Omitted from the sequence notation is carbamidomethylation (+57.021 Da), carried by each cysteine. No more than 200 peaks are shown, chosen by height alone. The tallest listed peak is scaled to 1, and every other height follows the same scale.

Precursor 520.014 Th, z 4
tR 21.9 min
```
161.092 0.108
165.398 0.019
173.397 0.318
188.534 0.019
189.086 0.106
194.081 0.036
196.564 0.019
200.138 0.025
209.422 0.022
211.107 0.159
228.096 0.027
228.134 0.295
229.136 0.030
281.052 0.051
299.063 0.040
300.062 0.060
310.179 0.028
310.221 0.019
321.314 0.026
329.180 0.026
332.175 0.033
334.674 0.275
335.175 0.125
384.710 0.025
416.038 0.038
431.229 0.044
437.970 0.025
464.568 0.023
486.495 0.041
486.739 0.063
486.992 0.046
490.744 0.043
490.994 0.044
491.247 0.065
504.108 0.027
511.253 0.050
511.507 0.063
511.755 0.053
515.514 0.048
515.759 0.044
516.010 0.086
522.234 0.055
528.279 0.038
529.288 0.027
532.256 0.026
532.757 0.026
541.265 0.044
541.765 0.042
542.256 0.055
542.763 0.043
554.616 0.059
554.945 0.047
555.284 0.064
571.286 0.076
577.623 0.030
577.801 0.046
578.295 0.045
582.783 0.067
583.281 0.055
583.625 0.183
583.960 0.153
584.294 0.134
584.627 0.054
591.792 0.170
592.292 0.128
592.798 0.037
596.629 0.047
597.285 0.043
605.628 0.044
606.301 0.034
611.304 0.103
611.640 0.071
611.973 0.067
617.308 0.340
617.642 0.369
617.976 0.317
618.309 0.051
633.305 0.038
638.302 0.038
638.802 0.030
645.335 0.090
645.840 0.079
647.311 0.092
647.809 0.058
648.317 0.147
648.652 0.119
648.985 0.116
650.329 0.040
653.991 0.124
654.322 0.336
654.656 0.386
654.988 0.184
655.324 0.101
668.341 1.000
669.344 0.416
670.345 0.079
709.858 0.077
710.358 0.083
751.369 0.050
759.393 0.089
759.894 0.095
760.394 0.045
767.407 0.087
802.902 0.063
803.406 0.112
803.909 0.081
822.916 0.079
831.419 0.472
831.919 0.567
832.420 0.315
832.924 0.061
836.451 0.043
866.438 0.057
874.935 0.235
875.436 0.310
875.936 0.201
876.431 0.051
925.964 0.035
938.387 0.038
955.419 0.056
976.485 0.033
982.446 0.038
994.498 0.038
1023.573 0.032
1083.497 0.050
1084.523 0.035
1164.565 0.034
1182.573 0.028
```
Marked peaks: 668.34 = y6, 831.92 = y15++ 13C, 831.42 = y15++, 669.34 = y6 13C, 617.64 = y17+++ 13C, 617.31 = y17+++, 617.98 = y17+++ 13C2, 832.42 = y15++ 13C2, 875.44 = b17-H2O++, 228.13 = b2, 334.67 = y6++, 874.94 = y16++, 875.94 = b17-H2O++ 13C, 583.63 = y16+++, 211.11 = b2-NH3, 583.96 = y16+++ 13C, 584.29 = y16+++ 13C2, 335.18 = y6++ 13C, 803.41 = y14++ 13C, 161.09 = int. TS-CO, 189.09 = int. TS, 759.89 = y13++ 13C, 647.31 = b12-NH3++, 645.34 = y11++, 759.39 = y13++, 767.41 = y7, 516.01 = p-NH3++++ 13C, 710.36 = y12++ 13C, 803.91 = y14++ 13C2, 645.84 = y11++ 13C, 670.35 = y6 13C2, 709.86 = y12++, 571.29 = y5, 555.28 = y15+++ 13C2, 802.90 = y14++, 832.92 = y15++ 13C3, 554.62 = y15+++, 647.81 = b12-NH3++ 13C, 522.23 = int. PGGFY, 542.26 = b6-H2O, 584.63 = y16+++ 13C3, 876.43 = b17-H2O++ 13C2, 618.31 = y17+++ 13C3, 515.51 = p-H2O++++, 554.95 = y15+++ 13C, 760.39 = y13++ 13C2, 515.76 = p-NH3++++, 1023.57 = y9, 229.14 = b2 13C, 310.18 = y2, 329.18 = b3, 200.14 = a2, 437.97 = y16++++
Best hit: VQTSGSVEHEQKVPGGFYK - 0.99
Modified residues: none
Theoretical neutral mass: 2076.0276 Da
Cleavages seen: 12 of 18
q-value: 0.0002
Protein: Cytochrome c oxidase subunit 1 (ctaD1, A0A0D8FWS3)
Protein positions: 9-27
Precursor neutral mass: 2076.027 Da
Cleavage: one end was not made by the enzyme
Residues the ladder does not order: V1-Q2, H9-E10, Q11-K12, G15-F17, Y18-K19

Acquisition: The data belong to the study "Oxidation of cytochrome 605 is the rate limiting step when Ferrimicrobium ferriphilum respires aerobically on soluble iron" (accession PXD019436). Source species: Ferrimicrobium acidiphilum DSM 19497. Recorded for this sample: run type: fraction series; strain: DSM 19497; material: cells; fraction: basic reverse phase fraction 07. Protease: trypsin. Spectra were acquired by HCD fragmentation; the instrument was Orbitrap Fusion.